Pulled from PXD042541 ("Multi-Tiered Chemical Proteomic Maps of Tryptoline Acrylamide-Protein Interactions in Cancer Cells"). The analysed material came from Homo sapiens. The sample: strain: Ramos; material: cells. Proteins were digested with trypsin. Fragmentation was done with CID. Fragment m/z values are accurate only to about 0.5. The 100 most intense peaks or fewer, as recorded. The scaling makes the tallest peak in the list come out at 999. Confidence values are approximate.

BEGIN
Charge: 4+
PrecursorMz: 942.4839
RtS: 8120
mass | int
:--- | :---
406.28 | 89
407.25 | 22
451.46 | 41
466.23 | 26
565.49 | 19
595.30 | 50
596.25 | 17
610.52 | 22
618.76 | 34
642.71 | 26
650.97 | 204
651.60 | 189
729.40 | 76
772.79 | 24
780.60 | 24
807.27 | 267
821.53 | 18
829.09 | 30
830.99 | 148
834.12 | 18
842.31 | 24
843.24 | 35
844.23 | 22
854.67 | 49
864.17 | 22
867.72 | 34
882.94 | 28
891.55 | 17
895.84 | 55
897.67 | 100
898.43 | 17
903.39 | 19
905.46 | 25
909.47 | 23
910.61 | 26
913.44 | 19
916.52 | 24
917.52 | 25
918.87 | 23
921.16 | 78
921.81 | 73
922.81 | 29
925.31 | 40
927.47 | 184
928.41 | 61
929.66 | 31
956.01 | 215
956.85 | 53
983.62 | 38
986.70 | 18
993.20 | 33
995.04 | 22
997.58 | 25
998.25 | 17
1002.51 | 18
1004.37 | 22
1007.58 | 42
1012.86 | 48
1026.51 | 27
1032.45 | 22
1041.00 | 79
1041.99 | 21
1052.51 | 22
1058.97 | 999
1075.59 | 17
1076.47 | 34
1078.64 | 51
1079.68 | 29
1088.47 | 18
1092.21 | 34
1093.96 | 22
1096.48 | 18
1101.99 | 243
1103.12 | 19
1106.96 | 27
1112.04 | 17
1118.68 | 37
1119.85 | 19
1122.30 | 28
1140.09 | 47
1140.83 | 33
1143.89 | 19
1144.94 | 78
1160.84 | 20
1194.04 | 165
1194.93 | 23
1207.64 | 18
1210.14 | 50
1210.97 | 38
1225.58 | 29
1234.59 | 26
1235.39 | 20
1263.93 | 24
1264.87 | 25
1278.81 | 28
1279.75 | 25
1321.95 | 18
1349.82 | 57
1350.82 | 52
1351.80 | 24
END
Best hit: (+42.01)-M(+15.99)FEEPEWAEAAPVAAGLGPVISRPPPAASSQNK(+304.21) (prob. 0.99)
Mods: acetylation on the N-terminus, oxidation on M1 and a TMTpro tag on K33
Chemical formula: C162[13C]7H261N41[15N]2O52S
Monoisotopic mass: 3765.8997 Da
Explained intensity: 24%
Backbone bonds with an ion: 12 of 32
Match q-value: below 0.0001
Annotation: 451.46 is y1; 466.23 is b3; 595.30 is b4; 596.25 is b4 13C; 650.97 is y10²⁺; 780.60 is y4; 807.27 is y22³⁺; 867.72 is y5; 927.47 is y15²⁺; 956.01 is y16²⁺; 1007.58 is b7; 1078.64 is b8; 1079.68 is b8 13C; 1278.81 is b10; 1279.75 is b10 13C; 1349.82 is b11; 1350.82 is b11 13C